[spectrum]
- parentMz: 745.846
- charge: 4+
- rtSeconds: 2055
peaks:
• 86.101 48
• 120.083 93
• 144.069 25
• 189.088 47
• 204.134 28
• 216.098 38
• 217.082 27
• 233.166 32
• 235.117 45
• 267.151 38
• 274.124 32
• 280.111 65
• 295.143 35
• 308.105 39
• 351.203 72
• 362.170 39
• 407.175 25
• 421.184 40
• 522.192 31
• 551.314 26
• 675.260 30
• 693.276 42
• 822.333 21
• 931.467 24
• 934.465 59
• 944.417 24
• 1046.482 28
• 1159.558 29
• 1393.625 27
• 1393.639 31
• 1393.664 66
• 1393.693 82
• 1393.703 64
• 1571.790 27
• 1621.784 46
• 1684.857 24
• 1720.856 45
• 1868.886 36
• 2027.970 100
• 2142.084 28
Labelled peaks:
204.134: y2
351.203: y3
551.314: y5
931.467: y8
1046.482: y9
1159.558: y10
1393.693: y12
1621.784: y14
1720.856: y15
934.465: y16(2+)
2027.970: y17
217.082: b2
693.276: b7
675.260: b7-H2O
822.333: b8-H2O
189.088: a2
216.098: int SQ
235.117: int PH
280.111: int C[+57.0215]F-CO
295.143: int FF
308.105: int C[+57.0215]F
362.170: int FVD
407.175: int C[+57.0215]FV
120.083: Imm-F
Likeliest peptide: DTGGSQFFLC[+57.0215]FVDLPHLDGEH[+57.0215]TVFGK
Estimated probability: 0.60
Other candidates: DTGGSQFFLC[+57.0215]FVDLPHLDGE[+57.0215]HTVFGK (confidence 0.15)
The doubt is over which residue is modified.
Precursor neutral mass: 2979.355 Da

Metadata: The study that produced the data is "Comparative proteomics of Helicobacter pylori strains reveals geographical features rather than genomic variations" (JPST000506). The sample: organism: Helicobacter pylori. Proteins were digested with trypsin.